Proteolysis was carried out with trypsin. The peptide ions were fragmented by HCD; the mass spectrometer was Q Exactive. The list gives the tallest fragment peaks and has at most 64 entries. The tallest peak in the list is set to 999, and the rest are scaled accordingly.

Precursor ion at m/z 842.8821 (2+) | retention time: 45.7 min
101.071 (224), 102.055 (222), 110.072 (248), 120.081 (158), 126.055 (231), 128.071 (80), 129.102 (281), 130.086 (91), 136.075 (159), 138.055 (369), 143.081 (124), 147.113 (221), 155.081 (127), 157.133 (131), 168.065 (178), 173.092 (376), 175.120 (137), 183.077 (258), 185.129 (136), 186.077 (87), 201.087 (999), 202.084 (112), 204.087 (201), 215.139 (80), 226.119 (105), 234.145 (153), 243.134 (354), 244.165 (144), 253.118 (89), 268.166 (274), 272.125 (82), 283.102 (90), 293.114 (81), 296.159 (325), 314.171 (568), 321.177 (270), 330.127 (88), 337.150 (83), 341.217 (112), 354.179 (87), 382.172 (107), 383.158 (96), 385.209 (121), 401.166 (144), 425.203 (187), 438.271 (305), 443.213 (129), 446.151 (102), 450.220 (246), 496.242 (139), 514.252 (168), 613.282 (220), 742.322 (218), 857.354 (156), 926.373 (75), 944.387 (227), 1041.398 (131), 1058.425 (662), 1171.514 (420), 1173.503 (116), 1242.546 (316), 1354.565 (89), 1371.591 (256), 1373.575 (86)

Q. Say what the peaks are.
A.
y1 +K: 147.113
y2 +S: 234.145
y3 +S: 321.177
y4 +E: 450.220
y5 +Y: 613.282
y6 +E: 742.322
y7 +D: 857.354
y8 +S: 944.387
y9 +N: 1058.425
y10 +I: 1171.514
y11 +A: 1242.546
y12 +E: 1371.591
b2 +EA: 201.087
b3 +I: 314.171
b4 +E: 443.213
b5 +A: 514.252
y1-H2O: 129.102
y1-NH3: 130.086
y8-H2O: 926.373
y9-NH3: 1041.398
y12-NH3: 1354.565
b2-H2O: 183.077
b3-H2O: 296.159
b4-H2O: 425.203
b5-H2O: 496.242
a1: 102.055
a2: 173.092
internal-AI-CO: 157.133
internal-AI: 185.129
internal-NS: 202.084
internal-IE-CO: 215.139
internal-IE: 243.134
internal-EY: 293.114
internal-AIEA: 385.209
internal-NSDE: 446.151
imm(Y): 136.075

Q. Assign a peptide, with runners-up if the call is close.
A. EAIEAINSDEYESSK (99%)

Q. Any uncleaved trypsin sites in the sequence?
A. It has none.

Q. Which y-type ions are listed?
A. y1, y2, y3, y4, y5, y6, y7, y8, y9, y10, y11 and y12.

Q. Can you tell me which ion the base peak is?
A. Identity of m/z 201.087: b2 - the first 2 residues (EA), charge 1+.